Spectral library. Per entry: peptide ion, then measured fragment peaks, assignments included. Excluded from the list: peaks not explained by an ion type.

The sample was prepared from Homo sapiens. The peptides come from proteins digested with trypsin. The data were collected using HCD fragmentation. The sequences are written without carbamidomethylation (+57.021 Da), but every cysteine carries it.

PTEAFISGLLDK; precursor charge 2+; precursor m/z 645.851
102.056; 39 [imm. E]
120.081; 100 [imm. F]
129.103; 66 [y(1)-H2O]
130.087; 36 [y(1)-NH3]
147.113; 59 [y(1)]
171.113; 49 [a(2)]
181.097; 21 [b(2)-H2O]
199.108; 34 [b(2)]
240.135; 9 [ISG-H2O internal]
258.144; 16 [ISG internal]
262.142; 15 [y(2)]
310.140; 19 [b(3)-H2O]
328.151; 16 [b(3)]
375.224; 12 [y(3)]
399.189; 17 [b(4)]
545.332; 11 [y(5)]
632.363; 28 [y(6)]
745.449; 17 [y(7)]
892.521; 18 [y(8)]
963.560; 18 [y(9)]
1092.592; 21 [y(10)]
1193.640; 14 [y(11)]
Assignment confidence: 0.99

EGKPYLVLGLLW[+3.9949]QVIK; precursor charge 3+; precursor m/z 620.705
129.103; 34 [y(1)-H2O]
130.087; 25 [y(1)-NH3]
136.076; 11 [imm. Y]
143.118; 19 [LG-CO internal]
147.113; 40 [y(1)]
171.113; 13 [LG internal]
185.165; 11 [LV-CO internal]
186.124; 6 [GK internal]
199.180; 11 [LL-CO internal]
200.139; 10 [QV-CO internal]
213.160; 9 [LV internal]
227.176; 4 [LL internal]
228.134; 10 [QV internal]
233.130; 10 [PY-CO internal]
260.198; 20 [y(2)]
261.124; 23 [PY internal]
270.183; 4 [VLG internal]
284.197; 16 [LGL internal]
297.155; 5 [b(3)-H2O]
304.166; 14 [LW[+3.9949] internal]
315.167; 7 [b(3)]
319.141; 16 [W[+3.9949]Q internal]
341.219; 6 [QVI internal]
359.265; 21 [y(3)]
374.208; 40 [PYL internal]
395.745; 5 [y(6) 2+]
418.209; 18 [W[+3.9949]QV internal]
432.225; 18 [LW[+3.9949]Q internal]
469.316; 8 [y(4)-H2O]
470.301; 10 [y(4)-NH3]
473.277; 27 [PYLV internal]
487.326; 23 [y(4)]
502.304; 5 [KPYL internal]
531.294; 13 [LW[+3.9949]QV internal]
557.269; 13 [b(5)-H2O]
575.284; 5 [b(5)]
586.362; 8 [PYLVL internal]
660.373; 30 [y(5)-NH3]
670.356; 47 [b(6)-H2O]
677.399; 69 [y(5)]
688.367; 64 [b(6)]
769.424; 45 [b(7)-H2O]
787.436; 67 [b(7)]
790.483; 81 [y(6)]
882.505; 4 [b(8)-H2O]
900.523; 8 [b(8)]
903.569; 19 [y(7)]
939.528; 13 [b(9)-H2O]
957.543; 38 [b(9)]
960.589; 100 [y(8)]
1052.619; 6 [b(10)-H2O]
1070.621; 13 [b(10)]
1073.675; 30 [y(9)]
Assignment confidence: 0.90